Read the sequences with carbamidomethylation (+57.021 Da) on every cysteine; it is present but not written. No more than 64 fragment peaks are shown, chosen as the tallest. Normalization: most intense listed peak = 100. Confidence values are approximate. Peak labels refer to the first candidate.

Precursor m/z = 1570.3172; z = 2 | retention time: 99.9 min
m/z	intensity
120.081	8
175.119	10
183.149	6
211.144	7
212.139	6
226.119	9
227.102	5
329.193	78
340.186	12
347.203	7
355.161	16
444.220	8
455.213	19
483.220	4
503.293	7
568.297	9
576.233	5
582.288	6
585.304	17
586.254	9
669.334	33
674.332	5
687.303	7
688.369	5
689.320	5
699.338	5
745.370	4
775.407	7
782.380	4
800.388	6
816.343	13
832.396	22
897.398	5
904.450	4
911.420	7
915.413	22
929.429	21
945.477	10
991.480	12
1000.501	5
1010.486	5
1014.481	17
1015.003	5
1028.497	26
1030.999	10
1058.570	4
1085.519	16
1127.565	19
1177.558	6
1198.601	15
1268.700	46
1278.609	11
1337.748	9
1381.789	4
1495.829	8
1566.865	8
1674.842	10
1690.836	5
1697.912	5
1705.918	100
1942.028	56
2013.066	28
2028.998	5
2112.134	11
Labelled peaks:
* 175.119 = y(1)
* 329.193 = y(3)
* 444.220 = y(4)
* 669.334 = y(6)
* 832.396 = y(7)
* 945.477 = y(8)
* 1058.570 = y(9)
* 1268.700 = y(11)
* 1381.789 = y(12)
* 1495.829 = y(13)
* 1566.865 = y(14)
* 1697.912 = y(15)
* 1942.028 = y(17)
* 2013.066 = y(18)
* 2112.134 = y(19)
* 211.144 = b(2)
* 340.186 = b(3)
* 568.297 = b(5)
* 699.338 = b(6)
* 800.388 = b(7)
* 929.429 = b(8)
* 1028.497 = b(9)
* 1127.565 = b(10)
* 1198.601 = b(11)
* 782.380 = b(7)-H2O
* 911.420 = b(8)-H2O
* 1010.486 = b(9)-H2O
* 183.149 = a(2)
* 1000.501 = a(9)
* 226.119 = PQ internal
* 227.102 = PE internal
* 455.213 = PELD internal
* 586.254 = PELDM internal
* 674.332 = PFMANI internal
* 687.303 = PELDMT internal
* 120.081 = immonium F
ID: IPELDMTEVVAPFMANIPLLLYPQDGPR [99%]
Modifications: none
Molecular formula: C144H227N33O41S2
Precursor error: +2.1 ppm
Intensity explained: 61%
Bonds covered: 21 of 27
Taxon: Homo sapiens
Neutral mass: 3138.620 Da
Order not shown by the fragments: I1-P2, L4-D5, P12-F13, P18-L19, P23-Q24, G26-P27

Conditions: Species of origin: Homo sapiens. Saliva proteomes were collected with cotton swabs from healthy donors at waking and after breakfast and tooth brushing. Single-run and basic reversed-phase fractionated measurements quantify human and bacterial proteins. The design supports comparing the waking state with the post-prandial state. Sample conditions: material: saliva; clinical group: healthy; fraction: 4. Digest: trypsin. These are HCD spectra.